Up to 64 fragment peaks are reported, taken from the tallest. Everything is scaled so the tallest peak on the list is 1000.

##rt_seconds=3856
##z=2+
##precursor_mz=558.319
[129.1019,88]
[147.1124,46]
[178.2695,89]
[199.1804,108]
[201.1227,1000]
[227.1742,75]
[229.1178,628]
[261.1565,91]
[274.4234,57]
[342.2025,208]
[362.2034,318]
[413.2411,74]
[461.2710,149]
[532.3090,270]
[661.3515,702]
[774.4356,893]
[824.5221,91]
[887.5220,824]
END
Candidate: DIILEAVTNK
Probability correct: 0.99
Molecular formula: C49H86N12O17
Monoisotopic mass: 1114.6234 Da
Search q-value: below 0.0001
Neutral mass: 1114.623 Da
Order not shown by the fragments: D1-I2
Labelled peaks: 147.1124 y1+, 261.1565 y2+, 362.2034 y3+, 461.2710 y4+, 532.3090 y5+, 661.3515 y6+, 774.4356 y7+, 887.5220 y8+, 229.1178 b2+, 342.2025 b3+, 129.1019 y1-H2O+, 201.1227 a2+, 199.1804 int(II-CO), 227.1742 int(II), 413.2411 int(LEAV)

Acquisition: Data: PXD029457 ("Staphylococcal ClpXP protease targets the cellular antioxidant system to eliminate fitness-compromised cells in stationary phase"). The sample derives from Staphylococcus aureus. Cleavage enzyme: trypsin. Measurements were performed with Orbitrap Fusion Lumos as the instrument.